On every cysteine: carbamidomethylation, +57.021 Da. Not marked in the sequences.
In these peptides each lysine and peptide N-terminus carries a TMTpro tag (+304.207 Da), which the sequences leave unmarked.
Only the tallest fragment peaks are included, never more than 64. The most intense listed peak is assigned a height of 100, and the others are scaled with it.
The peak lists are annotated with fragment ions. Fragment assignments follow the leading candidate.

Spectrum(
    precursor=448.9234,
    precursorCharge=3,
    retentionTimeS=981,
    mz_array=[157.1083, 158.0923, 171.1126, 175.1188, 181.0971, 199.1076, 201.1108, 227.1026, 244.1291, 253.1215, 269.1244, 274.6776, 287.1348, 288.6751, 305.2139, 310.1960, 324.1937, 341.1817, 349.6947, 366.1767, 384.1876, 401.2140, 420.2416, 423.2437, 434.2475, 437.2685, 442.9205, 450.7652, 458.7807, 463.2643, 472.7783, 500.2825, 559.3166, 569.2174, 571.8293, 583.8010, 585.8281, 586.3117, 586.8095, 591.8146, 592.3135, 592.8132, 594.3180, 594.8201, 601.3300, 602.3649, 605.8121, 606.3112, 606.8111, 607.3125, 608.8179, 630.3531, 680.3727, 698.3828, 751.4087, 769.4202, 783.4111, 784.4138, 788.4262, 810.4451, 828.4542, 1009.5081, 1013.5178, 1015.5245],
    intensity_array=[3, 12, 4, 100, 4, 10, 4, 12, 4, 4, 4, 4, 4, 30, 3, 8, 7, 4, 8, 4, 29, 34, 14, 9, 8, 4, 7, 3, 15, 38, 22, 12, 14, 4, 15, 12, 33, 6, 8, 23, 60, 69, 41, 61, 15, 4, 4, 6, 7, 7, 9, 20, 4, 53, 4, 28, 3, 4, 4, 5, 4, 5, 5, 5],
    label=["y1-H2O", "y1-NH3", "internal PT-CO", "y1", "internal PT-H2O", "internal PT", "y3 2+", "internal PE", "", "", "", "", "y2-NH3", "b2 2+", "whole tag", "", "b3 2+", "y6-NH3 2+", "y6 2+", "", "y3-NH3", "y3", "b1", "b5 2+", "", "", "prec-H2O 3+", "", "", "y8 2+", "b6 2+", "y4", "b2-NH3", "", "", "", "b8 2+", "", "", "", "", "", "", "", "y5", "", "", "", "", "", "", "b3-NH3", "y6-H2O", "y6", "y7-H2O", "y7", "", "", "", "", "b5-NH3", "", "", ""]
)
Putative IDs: {"DRAPTVPER": "high"}
Modifications: only the fixed ones; Chemical formula: C51[13C]7H98N16[15N]2O18; Intensity explained: 56%; Backbone bonds with an ion: 7 of 8; Protein: Microtubule-associated protein 6 (Map6, Q7TSJ2); Position in protein: 729-737; Organism: Mus musculus; Residues whose order the peaks leave open: P7-E8

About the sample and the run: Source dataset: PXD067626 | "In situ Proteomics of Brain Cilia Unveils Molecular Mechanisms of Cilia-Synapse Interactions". Source species: Mus musculus. Proximity biotinylation with an Arl13b-TurboID knock-in mouse was used to map the proteome of primary cilia in brain and compare it with kidney cilia. Streptavidin-enriched biotinylated proteins from TurboID and control tissues were quantified by multiplexed TMTpro proteomics after high-pH fractionation. The sample: extract: streptavidin-enriched biotinylated proteins; fraction: fraction 2. Proteolysis: trypsin. Acquired with HCD fragmentation.